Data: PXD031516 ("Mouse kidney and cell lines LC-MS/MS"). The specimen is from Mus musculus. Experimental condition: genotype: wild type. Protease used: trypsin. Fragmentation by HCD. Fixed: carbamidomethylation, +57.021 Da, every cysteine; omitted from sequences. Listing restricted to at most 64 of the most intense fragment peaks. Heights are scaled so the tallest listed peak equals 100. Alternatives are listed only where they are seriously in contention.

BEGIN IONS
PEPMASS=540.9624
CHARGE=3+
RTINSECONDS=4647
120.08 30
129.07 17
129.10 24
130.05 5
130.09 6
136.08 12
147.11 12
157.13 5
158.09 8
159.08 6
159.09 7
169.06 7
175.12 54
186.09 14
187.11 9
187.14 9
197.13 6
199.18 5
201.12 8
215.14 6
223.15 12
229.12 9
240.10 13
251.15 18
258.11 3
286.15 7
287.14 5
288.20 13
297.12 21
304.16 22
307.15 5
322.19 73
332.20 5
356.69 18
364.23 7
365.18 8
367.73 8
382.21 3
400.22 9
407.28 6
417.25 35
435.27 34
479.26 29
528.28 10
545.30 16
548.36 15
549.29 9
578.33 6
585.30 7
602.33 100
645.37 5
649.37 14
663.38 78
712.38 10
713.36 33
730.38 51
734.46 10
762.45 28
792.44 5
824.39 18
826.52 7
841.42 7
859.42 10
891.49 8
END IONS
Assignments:
mz,ion
175.12,y1
304.16,y2
417.25,y3
545.30,y4
602.33,y5
730.38,y6
859.42,y7
322.19,b3
435.27,b4
548.36,b5
663.38,b6
332.20,b6 2+
762.45,b7
891.49,b8
158.09,y1-NH3
286.15,y2-H2O
287.14,y2-NH3
400.22,y3-NH3
528.28,y4-NH3
585.30,y5-NH3
712.38,y6-H2O
713.36,y6-NH3
356.69,y6-H2O 2+
841.42,y7-H2O
645.37,b6-H2O
157.13,a2
407.28,a4
734.46,a7
186.09,int. QG
201.12,int. LD-CO
223.15,int. IH-CO
229.12,int. LD
240.10,int. EQ-H2O
251.15,int. IH
258.11,int. EQ
364.23,int. IHI
479.26,int. HILD
Likeliest peptide: AIHILDVEQGQLER
Estimated confidence: 99%
Chemical formula: C70H117N21O23; Monoisotopic mass: 1619.8631 Da; Share of listed intensity explained: 74%; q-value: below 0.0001; Protein match: WD repeat-containing protein 55 (Wdr55, Q9CX97); Observed mass: 1619.865 Da; Residues whose order the peaks leave open: A1-H3